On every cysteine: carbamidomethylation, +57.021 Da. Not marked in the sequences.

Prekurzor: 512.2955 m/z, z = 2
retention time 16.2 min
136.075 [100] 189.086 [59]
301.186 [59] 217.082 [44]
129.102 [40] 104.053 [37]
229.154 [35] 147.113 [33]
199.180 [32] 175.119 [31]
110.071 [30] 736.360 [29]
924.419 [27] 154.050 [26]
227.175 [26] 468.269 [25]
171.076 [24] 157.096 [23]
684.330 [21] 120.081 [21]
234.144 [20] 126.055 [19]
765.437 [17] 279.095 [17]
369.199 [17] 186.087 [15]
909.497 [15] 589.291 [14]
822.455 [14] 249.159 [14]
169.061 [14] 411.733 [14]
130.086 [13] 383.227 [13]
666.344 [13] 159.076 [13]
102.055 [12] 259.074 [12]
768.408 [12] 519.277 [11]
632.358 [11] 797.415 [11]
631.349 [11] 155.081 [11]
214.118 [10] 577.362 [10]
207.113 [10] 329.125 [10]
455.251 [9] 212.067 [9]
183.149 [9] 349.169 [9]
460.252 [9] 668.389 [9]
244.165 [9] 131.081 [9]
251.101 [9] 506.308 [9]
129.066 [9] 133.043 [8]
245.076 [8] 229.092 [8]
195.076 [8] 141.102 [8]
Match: LILPTHDSK 98%
Modified residues: none | Formula: C46H78N12O14 | Error: +0.4 ppm | Bonds covered: 5 of 8 | Neutral mass: 1022.576 Da | Order taken from the database: P4-H6
Ions assigned: imm H (110.071) | y1-18 (129.102) | y1-17 (130.086) | y1 (147.113) | a2 (199.180) | b2 (227.175) | y2 (234.144) | y3 (349.169) | y6 (684.330) | y7 (797.415)

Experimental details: Sample from Arabidopsis thaliana. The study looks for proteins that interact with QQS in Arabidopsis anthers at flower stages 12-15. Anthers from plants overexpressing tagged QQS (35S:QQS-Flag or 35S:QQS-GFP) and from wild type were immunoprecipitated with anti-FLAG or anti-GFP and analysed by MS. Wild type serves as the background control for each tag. The sample: material: anthers; time: flower stage 12-15; genotype: QQS overexpression (35S:QQS-Flag); extract: anti-FLAG immunoprecipitation. Proteolysis was carried out with trypsin. The spectra come from LTQ, and fragmentation was by HCD.